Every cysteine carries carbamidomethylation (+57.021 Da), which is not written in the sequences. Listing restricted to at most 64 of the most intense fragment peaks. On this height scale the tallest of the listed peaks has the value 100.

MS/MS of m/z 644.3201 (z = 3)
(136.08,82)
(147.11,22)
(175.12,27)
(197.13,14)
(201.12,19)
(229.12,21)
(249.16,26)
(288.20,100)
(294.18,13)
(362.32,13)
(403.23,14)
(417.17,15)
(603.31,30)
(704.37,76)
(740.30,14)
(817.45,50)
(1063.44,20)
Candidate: VETNGASGVGNQLTAEDIR, strong, 90%
Modified residues: none
Elemental formula: C78H131N25O32
Matched intensity: 61%
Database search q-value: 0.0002
Source protein: PTS system, fructose specific IIABC components (SPD_0773, A0A0H2ZN94)
Species: Streptococcus pneumoniae
Residues the ladder does not order: V1-E2, T3-Q12, A15-E16
Assigned peaks: y2+ = 288.20 | y6+ = 704.37 | y7+ = 817.45 | y5+ = 603.31 | y1+ = 175.12 | b2+ = 229.12 | a2+ = 201.12 | y3+ = 403.23

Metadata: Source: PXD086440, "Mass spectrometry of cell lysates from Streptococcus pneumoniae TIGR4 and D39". The study covers Streptococcus pneumoniae TIGR4 and Streptococcus pneumoniae D39. The sample: strain: TIGR4; genotype: wild type; material: cell lysate; extract: size-exclusion fractions 4-5, >10 kDa, SDS-PAGE band. Digested with trypsin. Source instrument: Q Exactive HF.